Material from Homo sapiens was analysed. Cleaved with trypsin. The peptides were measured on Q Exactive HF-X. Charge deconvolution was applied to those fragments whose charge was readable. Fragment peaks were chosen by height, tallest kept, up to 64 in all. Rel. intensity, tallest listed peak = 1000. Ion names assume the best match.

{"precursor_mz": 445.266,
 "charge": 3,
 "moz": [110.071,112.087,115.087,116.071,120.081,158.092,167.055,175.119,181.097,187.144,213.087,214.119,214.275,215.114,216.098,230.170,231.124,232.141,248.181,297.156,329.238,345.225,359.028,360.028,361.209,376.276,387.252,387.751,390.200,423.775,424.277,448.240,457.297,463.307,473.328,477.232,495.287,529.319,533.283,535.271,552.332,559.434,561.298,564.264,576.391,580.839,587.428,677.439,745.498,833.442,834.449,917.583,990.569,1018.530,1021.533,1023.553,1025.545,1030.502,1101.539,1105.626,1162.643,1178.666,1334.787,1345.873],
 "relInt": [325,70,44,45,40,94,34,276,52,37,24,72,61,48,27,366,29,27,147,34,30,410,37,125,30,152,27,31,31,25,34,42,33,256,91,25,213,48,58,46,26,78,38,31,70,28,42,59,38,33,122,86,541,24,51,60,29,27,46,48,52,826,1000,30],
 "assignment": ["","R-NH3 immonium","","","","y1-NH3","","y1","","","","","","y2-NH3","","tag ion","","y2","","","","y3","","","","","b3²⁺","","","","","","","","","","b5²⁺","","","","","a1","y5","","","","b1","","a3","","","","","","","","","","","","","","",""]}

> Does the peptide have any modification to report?
Yes, it is modified: a TMT 6/10/11-plex tag on the N-terminus and a TMT 6/10/11-plex tag on K1.

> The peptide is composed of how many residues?
It contains 8 residues.

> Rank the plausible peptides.
1) [+229.1629]-K[+229.1629]GETDIGR (confident, 98%)

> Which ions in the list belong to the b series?
b1, b3 and b5.